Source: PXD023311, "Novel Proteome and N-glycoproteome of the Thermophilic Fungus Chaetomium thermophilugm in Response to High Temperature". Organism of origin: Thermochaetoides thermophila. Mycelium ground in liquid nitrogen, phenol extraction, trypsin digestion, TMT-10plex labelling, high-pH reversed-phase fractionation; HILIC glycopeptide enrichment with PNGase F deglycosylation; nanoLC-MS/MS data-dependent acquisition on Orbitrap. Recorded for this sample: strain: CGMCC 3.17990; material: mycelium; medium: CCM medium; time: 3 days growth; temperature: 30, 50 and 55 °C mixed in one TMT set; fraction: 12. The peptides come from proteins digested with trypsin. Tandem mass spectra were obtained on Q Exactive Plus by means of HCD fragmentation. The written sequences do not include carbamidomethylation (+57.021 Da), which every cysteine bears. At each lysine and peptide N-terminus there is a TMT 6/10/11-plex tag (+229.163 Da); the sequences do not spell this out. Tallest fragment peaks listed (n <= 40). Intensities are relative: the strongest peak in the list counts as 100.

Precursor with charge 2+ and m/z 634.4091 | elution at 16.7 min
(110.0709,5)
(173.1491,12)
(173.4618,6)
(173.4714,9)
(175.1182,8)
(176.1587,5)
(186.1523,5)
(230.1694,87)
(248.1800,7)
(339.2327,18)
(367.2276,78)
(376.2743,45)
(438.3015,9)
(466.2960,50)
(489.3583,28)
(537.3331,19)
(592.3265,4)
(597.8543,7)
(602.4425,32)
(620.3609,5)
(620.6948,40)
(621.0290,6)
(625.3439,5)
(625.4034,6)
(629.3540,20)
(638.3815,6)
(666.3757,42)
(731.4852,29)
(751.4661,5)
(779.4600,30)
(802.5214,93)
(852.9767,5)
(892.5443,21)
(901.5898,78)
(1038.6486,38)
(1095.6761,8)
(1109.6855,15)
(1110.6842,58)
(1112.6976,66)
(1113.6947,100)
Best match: HVAELLK
Posterior probability: 0.99
Modifications: only the fixed ones; Elemental formula: C53[13C]8H104N12[15N]2O14; Monoisotopic mass: 1266.8066 Da; Mass error: -2.3 ppm; Matched intensity: 61%; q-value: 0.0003; Residues whose order the peaks leave open: none
Peak identities:
(110.0709,5) [H immonium]
(173.1491,12) [?]
(173.4618,6) [?]
(173.4714,9) [?]
(175.1182,8) [?]
(176.1587,5) [?]
(186.1523,5) [?]
(230.1694,87) [whole tag]
(248.1800,7) [?]
(339.2327,18) [a1]
(367.2276,78) [b1]
(376.2743,45) [y1]
(438.3015,9) [a2]
(466.2960,50) [b2]
(489.3583,28) [y2]
(537.3331,19) [b3]
(592.3265,4) [?]
(597.8543,7) [?]
(602.4425,32) [y3]
(620.3609,5) [?]
(620.6948,40) [?]
(621.0290,6) [?]
(625.3439,5) [?]
(625.4034,6) [parent-H2O 2+]
(629.3540,20) [?]
(638.3815,6) [a4]
(666.3757,42) [b4]
(731.4852,29) [y4]
(751.4661,5) [a5]
(779.4600,30) [b5]
(802.5214,93) [y5]
(852.9767,5) [?]
(892.5443,21) [b6]
(901.5898,78) [y6]
(1038.6486,38) [?]
(1095.6761,8) [?]
(1109.6855,15) [?]
(1110.6842,58) [?]
(1112.6976,66) [?]
(1113.6947,100) [?]